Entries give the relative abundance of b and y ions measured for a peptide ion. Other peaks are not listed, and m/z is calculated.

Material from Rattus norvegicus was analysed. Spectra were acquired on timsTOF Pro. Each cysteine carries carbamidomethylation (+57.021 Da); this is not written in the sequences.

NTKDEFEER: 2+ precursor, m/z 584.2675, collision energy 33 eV
* 304.162/21 y2+
* 433.204/15 y3+
* 459.220/20 b4+
* 580.273/17 y4+
* 588.262/25 b5+
* 709.315/39 y5+
* 735.331/24 b6+
* 824.342/100 y6+
* 864.373/17 b7+
* 952.437/11 y7+
* 1053.485/12 y8+

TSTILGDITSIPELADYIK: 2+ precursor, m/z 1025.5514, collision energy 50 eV
* 290.135/100 b3+
* 403.219/43 b4+
* 516.303/42 b5+
* 538.287/13 y4+
* 573.324/32 b6+
* 609.324/32 y5+
* 688.351/26 b7+
* 722.408/46 y6+
* 801.435/18 b8+
* 902.483/28 b9+
* 948.504/80 y8+
* 989.515/53 b10+
* 1061.588/25 y9+
* 1102.599/32 b11+
* 1148.620/22 y10+
* 1249.667/31 y11+
* 1362.751/15 y12+
* 1477.778/17 y13+
* 1647.884/45 y15+

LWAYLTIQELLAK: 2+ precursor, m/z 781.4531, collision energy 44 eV
* 300.171/10 b2+
* 331.234/100 y3+
* 371.208/50 b3+
* 444.318/81 y4+
* 573.361/70 y5+
* 701.419/92 y6+
* 814.503/46 y7+
* 915.551/50 y8+
* 989.545/67 b8+
* 1028.635/59 y9+
* 1118.588/39 b9+
* 1191.698/28 y10+
* 1262.735/60 y11+

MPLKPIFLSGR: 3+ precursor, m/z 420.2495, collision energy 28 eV
* 395.235/100 y7++
* 432.257/36 y4+
* 459.282/85 y8++
* 564.350/42 y10++
* 579.325/71 y5+
* 692.409/37 y6+
* 789.462/54 y7+
* 827.485/30 b7+

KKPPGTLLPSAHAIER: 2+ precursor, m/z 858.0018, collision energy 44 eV
* 257.197/100 b2+
* 354.250/75 b3+
* 625.342/91 y5+
* 880.464/61 y8+
* 993.548/27 y9+
* 1207.679/38 y11+
* 1361.754/22 y13+
* 1458.806/36 y14+

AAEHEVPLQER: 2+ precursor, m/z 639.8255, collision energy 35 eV
* 304.162/35 y2+
* 409.183/57 b4+
* 538.226/41 b5+
* 545.304/16 y4+
* 637.294/5 b6+
* 642.357/100 y5+
* 734.347/35 b7+
* 741.425/73 y6+
* 870.468/77 y7+
* 975.489/11 b9+
* 1007.527/57 y8+
* 1136.569/41 y9+

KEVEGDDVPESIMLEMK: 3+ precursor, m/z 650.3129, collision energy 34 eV
* 407.196/42 y3+
* 486.256/21 b4+
* 520.280/39 y4+
* 539.270/76 y9++
* 543.277/23 b5+
* 651.320/53 y5+
* 658.304/37 b6+
* 715.329/6 b13++
* 764.404/35 y6+
* 773.331/78 b7+
* 846.397/33 y15++
* 851.437/80 y7+
* 872.400/100 b8+
* 980.479/50 y8+
* 1077.532/63 y9+
* 1098.495/41 b10+

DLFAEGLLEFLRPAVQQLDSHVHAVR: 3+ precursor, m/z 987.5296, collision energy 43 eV
* 576.266/69 b5+
* 581.310/65 y10++
* 633.288/96 b6+
* 746.372/23 b7+
* 920.470/34 y8+
* 1051.566/89 y18++
* 1108.108/75 y19++
* 1193.161/66 y21++
* 1257.682/100 y22++
* 1344.201/95 b24++

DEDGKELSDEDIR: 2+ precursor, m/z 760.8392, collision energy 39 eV
* 288.203/76 y2+
* 403.230/48 y3+
* 417.125/79 b4+
* 532.273/39 y4+
* 647.299/58 y5+
* 674.263/63 b6+
* 734.332/100 y6+
* 787.347/9 b7+
* 847.416/31 y7+
* 874.379/43 b8+
* 989.406/76 b9+
* 1161.575/57 y10+
* 1233.475/25 b11+

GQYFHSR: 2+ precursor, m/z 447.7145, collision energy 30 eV
* 262.151/26 y2+
* 349.151/11 b3+
* 399.210/53 y3+
* 496.219/7 b4+
* 546.278/100 y4+
* 633.278/6 b5+
* 709.342/99 y5+
* 720.310/7 b6+
* 837.400/5 y6+

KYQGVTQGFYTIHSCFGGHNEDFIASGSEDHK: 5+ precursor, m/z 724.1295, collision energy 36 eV
* 399.199/73 y3+
* 403.214/56 b7++
* 420.224/50 b3+
* 472.228/58 y9++
* 477.246/53 b4+
* 505.259/37 b9++
* 528.241/23 y4+
* 576.314/18 b5+
* 615.273/79 y5+
* 672.295/16 y6+
* 677.362/38 b6+
* 759.327/25 y7+
* 762.386/100 b13++
* 805.420/32 b7+
* 830.364/15 y8+
* 862.442/21 b8+
* 943.448/6 y9+
* 1009.510/42 b9+
* 1047.435/42 y19++
* 1115.964/32 y20++

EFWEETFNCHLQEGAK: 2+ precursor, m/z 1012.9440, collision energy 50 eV
* 404.214/37 y4+
* 463.198/56 b3+
* 532.273/50 y5+
* 592.240/61 b4+
* 645.357/100 y6+
* 721.283/61 b5+
* 942.446/58 y8+
* 1056.489/26 y9+
* 1203.557/32 y10+
* 1621.674/22 b12+

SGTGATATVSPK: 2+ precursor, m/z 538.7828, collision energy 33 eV
* 244.166/52 y2+
* 246.108/46 b3+
* 331.198/43 y3+
* 374.167/61 b5+
* 430.266/30 y4+
* 475.215/22 b6+
* 531.314/15 y5+
* 602.351/42 y6+
* 703.398/100 y7+
* 774.436/28 y8+
* 831.457/87 y9+
* 932.505/11 y10+